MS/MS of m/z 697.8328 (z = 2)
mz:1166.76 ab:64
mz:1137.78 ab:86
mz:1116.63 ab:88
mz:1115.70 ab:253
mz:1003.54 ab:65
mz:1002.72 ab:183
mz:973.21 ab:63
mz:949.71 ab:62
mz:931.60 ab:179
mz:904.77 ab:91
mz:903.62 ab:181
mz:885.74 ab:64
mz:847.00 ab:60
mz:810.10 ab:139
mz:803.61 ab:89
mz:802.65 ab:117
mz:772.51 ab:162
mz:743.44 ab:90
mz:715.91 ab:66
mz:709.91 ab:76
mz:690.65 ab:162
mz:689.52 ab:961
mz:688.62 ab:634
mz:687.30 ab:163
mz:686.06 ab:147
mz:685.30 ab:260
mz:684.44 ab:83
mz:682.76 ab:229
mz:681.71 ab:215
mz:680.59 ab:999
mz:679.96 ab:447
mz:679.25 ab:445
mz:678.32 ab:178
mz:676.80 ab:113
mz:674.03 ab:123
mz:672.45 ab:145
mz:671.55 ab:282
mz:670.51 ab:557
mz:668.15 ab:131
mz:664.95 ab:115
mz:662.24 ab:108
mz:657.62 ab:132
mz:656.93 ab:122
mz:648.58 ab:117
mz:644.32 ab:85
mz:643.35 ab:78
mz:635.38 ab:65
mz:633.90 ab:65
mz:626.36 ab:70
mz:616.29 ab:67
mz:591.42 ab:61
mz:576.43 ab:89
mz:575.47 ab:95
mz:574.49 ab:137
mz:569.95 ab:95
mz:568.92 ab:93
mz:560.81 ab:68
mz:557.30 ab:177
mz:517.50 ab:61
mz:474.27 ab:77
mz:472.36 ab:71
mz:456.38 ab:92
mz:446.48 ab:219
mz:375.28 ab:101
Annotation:
ion	m/z
y3 +ISR	375.28
y4 +A	446.48
y5 +A	517.50
y6 +G	574.49
y7 +D	689.52
y8 +I	802.65
y9 +T	903.62
y11 +SM[+15.9949]	1137.78
b9	949.71
y9-18	885.74
b4-18	474.27
b9-18	931.60
b11-18	1115.70
prec-18^2+	688.62
y7 isotope	690.65
y9 isotope	904.77
Best candidate: EQSM[+15.9949]TIDGAAISR, probability 99%
Molecular formula: C55H95N17O23S | Calculated monoisotopic mass: 1393.6507 Da | Precursor error: +0.2 ppm | Explained intensity: 31% | Bond coverage: 8 of 12 | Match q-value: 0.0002 | Residues whose order the peaks leave open: E1-Q2, S3-M4, I11-R13

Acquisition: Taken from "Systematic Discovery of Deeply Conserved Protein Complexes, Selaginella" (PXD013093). The biological material was derived from Selaginella moellendorffii. Co-fractionation mass spectrometry of a native protein extract from the spike moss Selaginella moellendorffii to discover conserved protein complexes. One extract from green tissue was separated by size exclusion chromatography and by a triple-column ion exchange series, and each fraction was analysed by LC-MS/MS. Sample conditions: run type: fraction series; material: green tissue; extract: native protein extract, size exclusion chromatography; fraction: SEC fraction 03. The proteins had been digested by trypsin. Mass spectrometer used: Orbitrap Fusion Lumos. Fragments were measured at unit resolution, so match them within 0.5 m/z.